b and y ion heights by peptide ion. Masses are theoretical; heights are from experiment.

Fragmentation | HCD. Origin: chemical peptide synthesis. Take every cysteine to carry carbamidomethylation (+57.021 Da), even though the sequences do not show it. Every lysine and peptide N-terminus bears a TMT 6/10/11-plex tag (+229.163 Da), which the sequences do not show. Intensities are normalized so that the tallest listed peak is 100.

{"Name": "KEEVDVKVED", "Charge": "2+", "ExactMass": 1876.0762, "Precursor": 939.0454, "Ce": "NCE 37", "MZ": [530.3080, 579.8422, 587.4281, 716.4707, 719.4137, 758.4711, 808.0053, 818.4821, 845.5133, 872.5266, 933.5090, 944.5817, 1032.5775, 1059.6086, 1158.6770, 1161.6200, 1290.6626], "h": [15, 2, 42, 24, 31, 86, 31, 62, 30, 39, 13, 17, 12, 100, 19, 9, 9], "ion": ["b5^2+", "b6^2+", "b1", "b2", "y4", "b7^2+", "b8^2+", "y5", "b3", "b9^2+", "y6", "b4", "y7", "b5", "b6", "y8", "y9"]}

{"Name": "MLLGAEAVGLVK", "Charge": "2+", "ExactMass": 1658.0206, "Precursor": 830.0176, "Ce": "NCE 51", "MZ": [361.2107, 376.2757, 474.2948, 475.3441, 587.3788, 644.4003, 715.4374, 744.5181, 844.4800, 915.5171], "h": [100, 22, 48, 6, 18, 25, 13, 1, 14, 5], "ion": ["b1", "y1", "b2", "y2", "b3", "b4", "b5", "y5", "b6", "b7"]}

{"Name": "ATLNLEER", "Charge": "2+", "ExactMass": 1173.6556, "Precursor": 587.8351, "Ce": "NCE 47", "MZ": [175.1190, 301.2073, 304.1616, 402.2550, 433.2041, 515.3391, 546.2882, 629.3820, 660.3311, 742.4661, 773.4152, 871.5087, 874.4629], "h": [100, 34, 67, 53, 5, 36, 4, 61, 4, 7, 4, 3, 4], "ion": ["y1", "b1", "y2", "b2", "y3", "b3", "y4", "b4", "y5", "b5", "y6", "b6", "y7"]}

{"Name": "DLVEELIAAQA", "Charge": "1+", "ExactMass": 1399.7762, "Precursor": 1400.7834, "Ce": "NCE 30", "MZ": [345.1971, 458.2812, 557.3496, 686.3922, 815.4348, 928.5189, 1041.6029, 1112.6400, 1183.6771, 1311.7357], "h": [6, 8, 18, 19, 47, 90, 100, 84, 58, 26], "ion": ["b1", "b2", "b3", "b4", "b5", "b6", "b7", "b8", "b9", "b10"]}

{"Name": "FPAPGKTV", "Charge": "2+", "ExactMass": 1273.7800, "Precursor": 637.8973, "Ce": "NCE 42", "MZ": [219.1339, 365.7367, 377.2386, 401.2552, 474.2914, 528.8339, 545.3285, 576.3918, 579.3578, 633.4133, 699.4027, 730.4661, 801.5032, 898.5559], "h": [1, 20, 95, 1, 13, 4, 23, 7, 2, 11, 1, 100, 14, 42], "ion": ["y2", "y5^2+", "b1", "y6^2+", "b2", "b6^2+", "b3", "y3", "b7^2+", "y4", "b5", "y5", "y6", "y7"]}

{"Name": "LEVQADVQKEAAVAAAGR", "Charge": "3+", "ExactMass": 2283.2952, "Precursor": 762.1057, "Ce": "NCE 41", "MZ": [175.1190, 232.1404, 303.1775, 343.2543, 374.2146, 445.2518, 472.2969, 544.3202, 571.3653, 586.8511, 615.3573, 650.8804, 686.3944, 699.4238, 700.4146, 735.4401, 757.9280, 770.4610, 793.4466, 799.9614, 815.4370, 835.4799, 870.9985, 885.4879, 907.0101, 920.5327, 956.0512, 971.5314, 984.5563, 991.5698, 1055.5990, 1112.6149, 1172.6949, 1300.7534, 1399.8219, 1514.8489, 1585.8860], "h": [38, 10, 13, 54, 14, 22, 100, 13, 40, 12, 19, 7, 41, 35, 51, 8, 5, 13, 6, 13, 22, 21, 21, 56, 10, 7, 4, 8, 8, 3, 6, 5, 7, 3, 4, 2, 3], "ion": ["y1", "y2", "y3", "b1", "y4", "y5", "b2", "y6", "b3", "y10^2+", "y7", "y11^2+", "y8", "b4", "y12^2+", "b9^2+", "y13^2+", "b5", "y14^2+", "b10^2+", "y9", "b11^2+", "b12^2+", "b6", "y16^2+", "b13^2+", "b14^2+", "y17^2+", "b7", "b15^2+", "b17^2+", "b8", "y10", "y11", "y12", "y13", "y14"]}